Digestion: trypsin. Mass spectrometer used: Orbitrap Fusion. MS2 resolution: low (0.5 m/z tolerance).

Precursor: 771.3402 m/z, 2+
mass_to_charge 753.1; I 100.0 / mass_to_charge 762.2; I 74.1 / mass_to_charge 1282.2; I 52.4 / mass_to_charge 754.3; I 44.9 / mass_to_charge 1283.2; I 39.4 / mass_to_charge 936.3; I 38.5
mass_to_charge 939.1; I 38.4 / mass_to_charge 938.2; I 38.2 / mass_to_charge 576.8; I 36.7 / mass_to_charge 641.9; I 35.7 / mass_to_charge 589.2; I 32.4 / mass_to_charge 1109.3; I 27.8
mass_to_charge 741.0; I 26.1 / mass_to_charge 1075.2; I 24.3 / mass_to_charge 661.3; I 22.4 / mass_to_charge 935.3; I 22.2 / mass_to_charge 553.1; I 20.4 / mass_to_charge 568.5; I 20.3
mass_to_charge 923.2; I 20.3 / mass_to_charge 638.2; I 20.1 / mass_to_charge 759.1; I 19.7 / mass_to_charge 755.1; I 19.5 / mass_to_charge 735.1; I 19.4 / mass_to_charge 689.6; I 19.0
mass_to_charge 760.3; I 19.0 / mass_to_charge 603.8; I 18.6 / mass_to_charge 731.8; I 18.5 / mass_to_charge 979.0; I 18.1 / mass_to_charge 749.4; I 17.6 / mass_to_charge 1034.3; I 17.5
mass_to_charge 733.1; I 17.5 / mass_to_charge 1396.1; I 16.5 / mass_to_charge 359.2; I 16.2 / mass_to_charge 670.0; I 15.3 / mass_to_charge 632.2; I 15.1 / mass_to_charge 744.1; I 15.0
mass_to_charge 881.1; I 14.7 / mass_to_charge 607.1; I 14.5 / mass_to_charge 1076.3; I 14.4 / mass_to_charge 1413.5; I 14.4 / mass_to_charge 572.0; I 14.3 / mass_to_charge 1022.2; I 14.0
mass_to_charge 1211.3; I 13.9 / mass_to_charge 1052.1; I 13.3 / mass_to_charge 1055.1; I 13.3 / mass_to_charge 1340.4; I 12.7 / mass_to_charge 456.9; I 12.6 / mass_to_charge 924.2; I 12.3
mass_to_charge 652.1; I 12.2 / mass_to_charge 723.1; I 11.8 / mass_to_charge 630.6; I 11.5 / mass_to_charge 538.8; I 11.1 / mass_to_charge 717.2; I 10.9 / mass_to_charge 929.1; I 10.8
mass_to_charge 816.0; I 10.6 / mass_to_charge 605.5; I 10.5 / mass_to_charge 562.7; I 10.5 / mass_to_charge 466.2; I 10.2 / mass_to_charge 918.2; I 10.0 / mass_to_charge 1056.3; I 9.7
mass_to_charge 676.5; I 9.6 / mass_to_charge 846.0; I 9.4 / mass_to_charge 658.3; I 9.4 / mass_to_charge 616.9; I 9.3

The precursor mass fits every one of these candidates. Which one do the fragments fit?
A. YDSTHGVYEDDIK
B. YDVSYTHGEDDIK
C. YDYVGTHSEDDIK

Chosen: A (YDSTHGVYEDDIK). How many b and y ions match? 14 for A, 9 for B and 7 for C.

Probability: 99%
Fragment ions: 589.2 (y10++) | 632.2 (y11++) | 641.9 (b11++) | 762.2 (precursor-H2O++) | 881.1 (y7) | 923.2 (b8) | 924.2 (b8 iso1) | 938.2 (y8) | 1034.3 (b9-H2O) | 1052.1 (b9) | 1075.2 (y9) | 1076.3 (y9 iso1) | 1282.2 (b11) | 1283.2 (b11 iso1)